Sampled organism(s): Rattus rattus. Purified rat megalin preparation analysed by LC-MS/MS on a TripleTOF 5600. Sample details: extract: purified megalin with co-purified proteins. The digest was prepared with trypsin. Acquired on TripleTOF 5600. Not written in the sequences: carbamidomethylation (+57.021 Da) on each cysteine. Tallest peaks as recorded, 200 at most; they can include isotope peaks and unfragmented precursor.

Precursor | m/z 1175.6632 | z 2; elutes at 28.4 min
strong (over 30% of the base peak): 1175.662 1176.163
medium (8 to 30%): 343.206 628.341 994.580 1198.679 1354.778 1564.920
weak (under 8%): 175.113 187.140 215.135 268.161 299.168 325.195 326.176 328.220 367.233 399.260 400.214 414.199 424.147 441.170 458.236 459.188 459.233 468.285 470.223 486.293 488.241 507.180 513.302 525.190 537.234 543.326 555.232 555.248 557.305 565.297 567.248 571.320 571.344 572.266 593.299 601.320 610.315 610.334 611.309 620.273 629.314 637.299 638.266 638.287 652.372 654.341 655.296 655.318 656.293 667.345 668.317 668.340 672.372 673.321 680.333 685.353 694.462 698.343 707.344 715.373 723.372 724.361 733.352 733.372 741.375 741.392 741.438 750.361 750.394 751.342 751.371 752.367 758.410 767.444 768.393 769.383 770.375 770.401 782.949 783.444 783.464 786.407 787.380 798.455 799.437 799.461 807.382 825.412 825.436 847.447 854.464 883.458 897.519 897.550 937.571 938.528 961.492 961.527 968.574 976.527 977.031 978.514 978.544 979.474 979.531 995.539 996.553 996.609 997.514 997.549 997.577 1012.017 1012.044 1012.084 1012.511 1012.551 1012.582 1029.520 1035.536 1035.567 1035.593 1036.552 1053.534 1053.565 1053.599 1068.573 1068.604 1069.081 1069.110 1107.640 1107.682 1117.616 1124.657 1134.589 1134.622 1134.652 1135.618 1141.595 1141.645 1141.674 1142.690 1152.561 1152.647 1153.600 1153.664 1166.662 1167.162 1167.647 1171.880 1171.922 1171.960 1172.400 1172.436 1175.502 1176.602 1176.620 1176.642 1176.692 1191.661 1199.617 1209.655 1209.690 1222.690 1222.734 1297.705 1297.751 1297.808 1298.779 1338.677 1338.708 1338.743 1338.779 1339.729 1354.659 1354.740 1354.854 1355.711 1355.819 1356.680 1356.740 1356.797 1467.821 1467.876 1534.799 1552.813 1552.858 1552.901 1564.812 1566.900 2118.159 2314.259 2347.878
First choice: TLIANDGTPLGVGFPVGIAVDPAR (prob. 0.99)
Modified residues: none
Precursor error: +18.1 ppm
Share of listed intensity explained: 39%
Bonds covered: 19 of 23
Neutral mass: 2349.312 Da
Order taken from the database: T1-L2, I18-A19, P22-R24
What each peak is: [(215.135, "b2"), (326.176, "y3-NH3"), (328.220, "b3"), (343.206, "y3"), (399.260, "b4"), (414.199, "internal IAND"), (458.236, "y4"), (513.302, "b5"), (557.305, "y5"), (610.315, "b6-H2O"), (610.334, "y6-H2O"), (611.309, "b6-NH3"), (628.341, "b6"), (667.345, "b7-H2O"), (668.317, "b7-NH3"), (685.353, "b7"), (741.438, "y7"), (758.410, "a8"), (768.393, "b8-H2O"), (769.383, "b8-NH3"), (782.949, "y16²⁺"), (786.407, "b8"), (798.455, "y8"), (799.461, "y8+i"), (883.458, "b9"), (897.519, "y9"), (976.527, "y20²⁺"), (977.031, "y20²⁺+i"), (978.514, "b10-H2O"), (979.531, "b10-NH3"), (994.580, "y10"), (996.553, "b10"), (997.549, "b10+i"), (1012.044, "y21²⁺"), (1012.551, "y21²⁺+i"), (1035.536, "b11-H2O"), (1036.552, "b11-NH3"), (1053.565, "b11"), (1068.573, "y22²⁺"), (1069.081, "y22²⁺+i"), (1134.622, "b12-H2O"), (1135.618, "b12-NH3"), (1141.645, "y11"), (1152.647, "b12"), (1166.662, "precursor-H2O²⁺"), (1167.162, "precursor-H2O²⁺+i"), (1191.661, "b13-H2O"), (1198.679, "y12"), (1209.655, "b13"), (1297.705, "y13"), (1338.708, "b14-H2O"), (1354.740, "y14"), (1356.740, "b14"), (1467.821, "y15"), (1552.858, "b16"), (1564.920, "y16"), (2118.159, "y22-H2O")]